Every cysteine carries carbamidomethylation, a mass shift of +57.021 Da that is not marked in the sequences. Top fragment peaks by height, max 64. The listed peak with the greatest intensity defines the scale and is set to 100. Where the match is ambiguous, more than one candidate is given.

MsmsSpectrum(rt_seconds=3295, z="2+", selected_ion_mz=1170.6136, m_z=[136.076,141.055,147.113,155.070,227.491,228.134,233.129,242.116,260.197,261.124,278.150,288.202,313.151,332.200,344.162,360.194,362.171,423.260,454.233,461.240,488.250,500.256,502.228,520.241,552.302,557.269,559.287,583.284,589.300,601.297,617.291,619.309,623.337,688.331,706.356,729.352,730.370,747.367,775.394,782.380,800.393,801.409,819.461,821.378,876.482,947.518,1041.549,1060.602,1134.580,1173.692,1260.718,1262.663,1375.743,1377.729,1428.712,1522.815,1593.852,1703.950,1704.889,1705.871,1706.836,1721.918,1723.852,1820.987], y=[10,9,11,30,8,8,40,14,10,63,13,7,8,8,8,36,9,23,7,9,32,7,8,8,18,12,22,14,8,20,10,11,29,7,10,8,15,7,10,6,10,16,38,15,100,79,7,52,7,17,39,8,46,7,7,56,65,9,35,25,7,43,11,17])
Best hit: GTTPYVQAFDSLLAGPVAEYLK [almost certain]
Molecular formula: C109H166N24O33; Matched intensity: 77%; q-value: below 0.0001; From protein: Adenylyl cyclase-associated protein 1 (CAP1, Q3SYV4); Residues: 39-60; Organism: Bos taurus
Annotated peaks: 147.113 is y1 +K, 260.197 is y2 +L, 423.260 is y3 +Y, 552.302 is y4 +E, 623.337 is y5 +A, 819.461 is y7 +PV, 876.482 is y8 +G, 947.518 is y9 +A, 1060.602 is y10 +L, 1173.692 is y11 +L, 1260.718 is y12 +S, 1375.743 is y13 +D, 1522.815 is y14 +F, 1593.852 is y15 +A, 1721.918 is y16 +Q, 1820.987 is y17 +V, 520.241 is b5, 619.309 is b6 +V, 747.367 is b7 +Q, 1704.889 is y16-NH3, 242.116 is b3-H2O, 502.228 is b5-H2O, 601.297 is b6-H2O, 729.352 is b7-H2O, 800.393 is b8-H2O, 228.134 is internal-VQ, 233.129 is internal-PY-CO, 261.124 is internal-PY, 344.162 is internal-TPY-H2O, 360.194 is internal-PYV, 362.171 is internal-TPY, 461.240 is internal-TPYV, 488.250 is internal-PYVQ, 559.287 is internal-PYVQA, 706.356 is internal-PYVQAF, 136.076 is Y immonium

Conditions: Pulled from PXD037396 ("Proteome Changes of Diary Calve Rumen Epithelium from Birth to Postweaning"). Sample source (organism): Bos taurus. The sample: strain: Holstein; material: rumen epithelium. Proteins were digested with trypsin. Tandem mass spectra were obtained on Q Exactive HF by means of HCD fragmentation.